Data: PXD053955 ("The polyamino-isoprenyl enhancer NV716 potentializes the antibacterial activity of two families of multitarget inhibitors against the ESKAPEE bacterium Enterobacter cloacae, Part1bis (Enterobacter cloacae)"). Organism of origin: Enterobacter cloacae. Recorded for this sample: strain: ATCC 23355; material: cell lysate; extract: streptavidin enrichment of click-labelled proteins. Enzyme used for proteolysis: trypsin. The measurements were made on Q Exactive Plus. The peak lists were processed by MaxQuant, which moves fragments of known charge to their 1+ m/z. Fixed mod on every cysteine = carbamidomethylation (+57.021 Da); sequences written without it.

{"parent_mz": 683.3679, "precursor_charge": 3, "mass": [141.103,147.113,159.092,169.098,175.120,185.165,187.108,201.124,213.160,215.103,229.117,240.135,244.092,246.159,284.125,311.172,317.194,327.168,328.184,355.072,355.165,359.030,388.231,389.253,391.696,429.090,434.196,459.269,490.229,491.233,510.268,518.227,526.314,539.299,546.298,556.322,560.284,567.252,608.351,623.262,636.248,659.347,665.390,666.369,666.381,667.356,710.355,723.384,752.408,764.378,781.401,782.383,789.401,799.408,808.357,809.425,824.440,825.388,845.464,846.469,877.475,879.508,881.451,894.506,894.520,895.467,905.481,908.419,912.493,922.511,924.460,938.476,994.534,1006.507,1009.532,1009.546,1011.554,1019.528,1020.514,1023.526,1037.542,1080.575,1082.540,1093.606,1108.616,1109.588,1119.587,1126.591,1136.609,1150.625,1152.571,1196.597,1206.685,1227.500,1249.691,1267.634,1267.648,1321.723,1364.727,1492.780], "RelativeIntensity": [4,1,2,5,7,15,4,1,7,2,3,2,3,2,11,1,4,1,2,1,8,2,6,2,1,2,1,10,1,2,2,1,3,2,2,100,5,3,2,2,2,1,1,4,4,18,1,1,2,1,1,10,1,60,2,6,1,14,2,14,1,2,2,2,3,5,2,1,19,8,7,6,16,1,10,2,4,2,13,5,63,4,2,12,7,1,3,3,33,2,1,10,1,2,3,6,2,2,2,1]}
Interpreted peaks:
175.120: y1
246.159: y2
317.194: y3
388.231: y4
459.269: y5
556.322: y6
799.408: y8
912.493: y9
1011.554: y10
1126.591: y11
789.401: y16 2+
213.160: b2
608.351: b5
752.408: b7
809.425: b8
922.511: b9
1037.542: b10
1136.609: b11
1249.691: b12
1364.727: b13
1492.780: b14
539.299: y6-NH3
667.356: y7-NH3
781.401: y8-H2O
782.383: y8-NH3
391.696: y8-NH3 2+
895.467: y9-NH3
994.534: y10-NH3
905.481: b9-NH3
1019.528: b10-H2O
1020.514: b10-NH3
510.268: b10-H2O 2+
1119.587: b11-NH3
185.165: a2
894.520: a9
1009.546: a10
1108.616: a11
141.103: internal-PA-CO
169.098: internal-PA
187.108: internal-DV-CO
201.124: internal-IS
215.103: internal-DV
229.117: internal-ID
240.135: internal-PAA
244.092: internal-DQ
311.172: internal-PAAA
First choice: VISK(carb)HGSGIDVIDQPAAAAR
Estimated confidence: good, 90%
Modifications: carbamylation on K4
Molecular formula: C87H146N28O29
Theoretical neutral mass: 2047.0811 Da
Explained intensity: 72%
Observed mass: 2047.082 Da
Order not shown by the fragments: V1-I2, S3-K4, G6-S7